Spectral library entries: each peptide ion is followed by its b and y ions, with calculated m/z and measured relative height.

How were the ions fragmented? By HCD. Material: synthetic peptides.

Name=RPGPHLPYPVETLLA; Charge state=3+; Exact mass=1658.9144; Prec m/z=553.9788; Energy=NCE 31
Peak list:
203.14 (350)[y2] 254.16 (58)[b2] 273.15 (26)[b5^2] 316.22 (9)[y3] 329.69 (63)[b6^2] 378.22 (31)[b7^2] 459.75 (550)[b8^2] 508.28 (249)[b9^2]
545.29 (71)[b5] 557.81 (738)[b10^2] 622.33 (969)[b11^2] 658.38 (323)[b6] 672.86 (999)[b12^2] 729.40 (178)[b13^2] 755.43 (18)[b7] 785.94 (17)[b14^2]
918.49 (564)[b8] 1114.62 (47)[b10] 1115.63 (22)[y10] 1243.66 (20)[b11] 1344.71 (26)[b12]

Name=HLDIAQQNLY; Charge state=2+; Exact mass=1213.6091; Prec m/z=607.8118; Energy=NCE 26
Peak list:
182.08 (459)[y1] 251.15 (83)[b2] 275.65 (33)[b5^2] 295.17 (193)[y2] 339.68 (191)[b6^2] 366.18 (54)[b3] 403.71 (236)[b7^2] 409.21 (23)[y3]
460.73 (590)[b8^2] 479.26 (187)[b4] 517.27 (836)[b9^2] 537.27 (32)[y4] 550.30 (462)[b5] 665.33 (21)[y5] 678.36 (583)[b6] 736.36 (15)[y6]
806.42 (374)[b7] 920.46 (999)[b8] 1033.54 (264)[b9]

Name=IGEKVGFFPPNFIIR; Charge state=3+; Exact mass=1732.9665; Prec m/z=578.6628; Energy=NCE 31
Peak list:
171.11 (57)[b2] 175.12 (132)[y1] 288.20 (29)[y2] 300.16 (37)[b3] 380.23 (115)[y6^2] 401.29 (33)[y3] 428.25 (24)[b4] 428.76 (999)[y7^2]
439.74 (44)[b8^2] 548.36 (131)[y4] 662.40 (159)[y5] 731.41 (275)[b7] 759.45 (873)[y6] 782.44 (51)[y13^2] 810.95 (72)[y14^2] 856.50 (387)[y7]
878.48 (452)[b8] 1003.57 (29)[y8] 1207.66 (23)[y10]

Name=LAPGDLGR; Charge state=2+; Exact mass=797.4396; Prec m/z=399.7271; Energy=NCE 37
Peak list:
175.12 (209)[y1] 185.13 (70)[b2] 232.14 (71)[y2] 307.67 (261)[y6^2] 345.22 (808)[y3] 460.25 (189)[y4] 517.27 (999)[y5] 614.33 (315)[y6]

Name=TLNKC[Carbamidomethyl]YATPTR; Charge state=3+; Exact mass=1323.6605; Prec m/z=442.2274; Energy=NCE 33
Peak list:
175.12 (548)[y1] 187.11 (179)[y3^2] 215.14 (227)[b2] 276.17 (54)[y2] 373.22 (999)[y3] 426.21 (62)[b7^2] 474.27 (483)[y4] 498.75 (178)[y8^2]
525.26 (78)[b9^2] 545.30 (421)[y5] 555.77 (320)[y9^2] 612.31 (71)[y10^2] 617.31 (219)[b5] 708.37 (260)[y6] 780.37 (75)[b6] 851.41 (87)[b7]
868.40 (380)[y7]

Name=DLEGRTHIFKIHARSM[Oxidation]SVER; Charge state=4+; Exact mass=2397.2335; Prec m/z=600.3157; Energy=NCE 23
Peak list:
175.12 (25)[y1] 229.12 (21)[b2] 405.20 (37)[b7^2] 461.74 (46)[b8^2] 492.93 (20)[y12^3] 530.62 (36)[y13^3] 544.77 (24)[y9^2] 599.32 (49)[b10^2]
601.31 (999)[y10^2] 655.86 (21)[b11^2] 665.36 (58)[y11^2] 681.03 (39)[y17^3] 724.05 (79)[y18^3] 724.39 (124)[b12^2] 738.89 (92)[y12^2] 742.05 (26)[b19^3]
809.39 (26)[b7]

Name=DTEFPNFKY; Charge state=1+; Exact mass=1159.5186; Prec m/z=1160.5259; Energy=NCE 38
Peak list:
182.08 (48)[y1] 217.08 (801)[b2] 310.18 (832)[y2] 346.12 (999)[b3] 457.24 (358)[y3] 493.19 (148)[b4] 571.29 (127)[y4] 590.25 (41)[b5]
668.34 (403)[y5] 704.29 (34)[b6] 815.41 (50)[y6]

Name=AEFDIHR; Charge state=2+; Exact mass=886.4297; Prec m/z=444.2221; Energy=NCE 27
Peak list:
175.12 (176)[y1] 201.09 (504)[b2] 270.65 (26)[y4^2] 312.18 (204)[y2] 344.18 (462)[y5^2] 348.16 (19)[b3] 408.70 (95)[y6^2] 425.26 (378)[y3]
463.18 (47)[b4] 540.29 (464)[y4] 576.27 (5)[b5] 687.36 (999)[y5] 713.33 (11)[b6] 816.40 (69)[y6]

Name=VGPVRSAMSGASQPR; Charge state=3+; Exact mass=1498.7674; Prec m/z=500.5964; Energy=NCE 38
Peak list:
157.10 (106)[b2] 175.12 (153)[y1] 244.13 (15)[y4^2] 254.15 (37)[b3] 272.17 (295)[y2] 400.23 (80)[y3] 487.26 (432)[y4] 509.32 (12)[b5]
558.30 (160)[y5] 574.29 (62)[y11^2] 596.35 (35)[b6] 615.32 (422)[y6] 623.82 (77)[y12^2] 663.34 (51)[b14^2] 667.39 (136)[b7] 672.35 (403)[y13^2]
700.86 (999)[y14^2] 702.35 (544)[y7] 798.43 (51)[b8] 833.39 (92)[y8] 904.43 (76)[y9] 942.48 (40)[b10] 991.46 (139)[y10]